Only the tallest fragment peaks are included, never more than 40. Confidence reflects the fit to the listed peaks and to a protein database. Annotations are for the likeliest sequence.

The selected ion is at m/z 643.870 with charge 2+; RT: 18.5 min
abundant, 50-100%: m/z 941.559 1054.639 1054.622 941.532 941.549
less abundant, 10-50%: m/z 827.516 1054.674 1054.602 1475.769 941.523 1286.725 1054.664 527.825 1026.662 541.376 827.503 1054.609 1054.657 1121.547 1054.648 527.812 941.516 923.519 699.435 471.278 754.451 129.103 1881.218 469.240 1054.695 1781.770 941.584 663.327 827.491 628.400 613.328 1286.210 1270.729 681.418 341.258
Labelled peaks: 1054.622 [b10]; 941.549 [b9]; 541.376 [b5]; 827.503 [b8]; 527.812 [b10^2]; 923.519 [b9-18]; 699.435 [b7]; 471.278 [b9^2]; 628.400 [b6]; 681.418 [b7-18]; 341.258 [b3]
Best match: KLVSLSAQNLVD
Conf.: 99%
PTMs: none
Matched intensity: 25%
Bonds covered: 7 of 11
Source protein: Cathepsin S (CTSS, P25774)
Position in protein: 158-169
Precursor neutral mass: 1285.725 Da

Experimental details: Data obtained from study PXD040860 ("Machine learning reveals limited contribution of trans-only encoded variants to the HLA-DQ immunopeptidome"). Sample origin: Homo sapiens. The peptides were not produced by a protease digestion step. MS/MS acquired on TripleTOF 5600.